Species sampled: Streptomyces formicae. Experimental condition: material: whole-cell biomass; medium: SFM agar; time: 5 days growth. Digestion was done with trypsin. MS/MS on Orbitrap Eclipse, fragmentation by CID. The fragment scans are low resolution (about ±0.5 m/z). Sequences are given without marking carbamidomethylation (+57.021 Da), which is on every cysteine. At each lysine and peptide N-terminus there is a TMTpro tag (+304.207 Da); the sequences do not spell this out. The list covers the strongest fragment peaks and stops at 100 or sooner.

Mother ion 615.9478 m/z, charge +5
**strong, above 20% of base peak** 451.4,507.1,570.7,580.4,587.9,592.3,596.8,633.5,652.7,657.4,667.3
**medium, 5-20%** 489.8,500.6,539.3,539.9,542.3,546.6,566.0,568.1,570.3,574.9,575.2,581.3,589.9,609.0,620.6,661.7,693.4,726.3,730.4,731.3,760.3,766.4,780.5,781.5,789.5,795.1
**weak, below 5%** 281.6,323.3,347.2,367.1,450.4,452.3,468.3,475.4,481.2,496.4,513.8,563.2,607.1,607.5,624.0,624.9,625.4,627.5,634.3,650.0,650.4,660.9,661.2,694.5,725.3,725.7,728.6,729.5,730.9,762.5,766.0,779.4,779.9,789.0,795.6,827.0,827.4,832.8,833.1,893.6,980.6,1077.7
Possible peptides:
- RPGNQNKDGNAHTPSLSLEK (0.99)
Formula: C113[13C]21H222N34[15N]6O41; Calculated monoisotopic mass: 3074.7043 Da; Intensity explained: 31%; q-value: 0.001; From protein: Iron(III) dicitrate transport system, periplasmic iron-binding protein FecB (KY5_3421, A0A291Q9R6); Taxon: Streptomyces formicae; Measured neutral mass: 3074.703 Da; Residues the ladder does not order: R1-A11, P14-L16
Fragment annotation:
667.3 → b13+++
580.4 → y2
451.4 → y1
587.9 → b11+++
633.5 → b12+++
539.3 → y7++
780.5 → y4
581.3 → y2 M+1
589.9 → y8++
693.4 → y3
781.5 → y4 M+1
452.3 → y1 M+1
694.5 → y3 M+1
1077.7 → y7
762.5 → y4-H2O